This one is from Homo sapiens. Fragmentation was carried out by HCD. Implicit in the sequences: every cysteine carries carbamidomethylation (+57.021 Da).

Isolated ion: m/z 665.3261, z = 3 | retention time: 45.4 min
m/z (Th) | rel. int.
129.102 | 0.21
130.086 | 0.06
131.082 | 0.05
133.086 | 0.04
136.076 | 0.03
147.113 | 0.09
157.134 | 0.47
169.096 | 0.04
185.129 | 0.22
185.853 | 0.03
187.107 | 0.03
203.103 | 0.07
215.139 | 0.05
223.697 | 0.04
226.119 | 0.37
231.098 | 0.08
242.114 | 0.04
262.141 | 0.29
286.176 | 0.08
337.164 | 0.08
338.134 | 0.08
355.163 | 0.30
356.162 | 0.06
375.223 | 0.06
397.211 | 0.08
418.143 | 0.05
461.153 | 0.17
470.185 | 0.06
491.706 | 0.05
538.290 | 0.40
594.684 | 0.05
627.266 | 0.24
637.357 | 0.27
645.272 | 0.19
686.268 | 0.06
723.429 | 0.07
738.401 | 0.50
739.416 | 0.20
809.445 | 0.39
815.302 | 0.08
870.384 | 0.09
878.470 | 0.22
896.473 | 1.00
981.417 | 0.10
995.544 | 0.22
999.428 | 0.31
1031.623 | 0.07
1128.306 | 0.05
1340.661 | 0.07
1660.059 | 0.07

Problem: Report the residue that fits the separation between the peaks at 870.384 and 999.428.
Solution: The two peaks differ by 129.044; this matches glutamate (E), residue mass 129.043.

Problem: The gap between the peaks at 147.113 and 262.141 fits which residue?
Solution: gap=115.028; residue=aspartate (D); residue mass=115.027

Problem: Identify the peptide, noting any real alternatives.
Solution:
1) ALTEDDPQEVSATVYLDK, 99%

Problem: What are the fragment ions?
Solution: {"129.102": "y(1)-H2O", "130.086": "y(1)-NH3", "136.076": "imm. Y", "147.113": "y(1)", "157.134": "a(2)", "169.096": "internal VS-H2O", "185.129": "b(2)", "187.107": "internal VS", "203.103": "internal TE-CO", "215.139": "internal LT", "226.119": "internal PQ", "231.098": "internal TE", "262.141": "y(2)", "286.176": "b(3)", "355.163": "internal PQE", "375.223": "y(3)", "397.211": "b(4)-H2O", "461.153": "internal TEDD", "538.290": "y(4)", "627.266": "b(6)-H2O", "637.357": "y(5)", "645.272": "b(6)", "738.401": "y(6)", "809.445": "y(7)", "870.384": "b(8)", "878.470": "y(8)-H2O", "896.473": "y(8)", "981.417": "b(9)-H2O", "995.544": "y(9)", "999.428": "b(9)"}

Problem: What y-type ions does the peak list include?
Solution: y1, y2, y3, y4, y5, y6, y7, y8 and y9.

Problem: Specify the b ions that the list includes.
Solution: b2, b3, b6, b8 and b9.

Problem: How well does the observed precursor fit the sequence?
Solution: Against the calculated m/z of 665.3249, the error is +1.8 ppm.

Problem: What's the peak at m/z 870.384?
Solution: Identity of m/z 870.384: b(8) - the first 8 residues (ALTEDDPQ), charge 1+.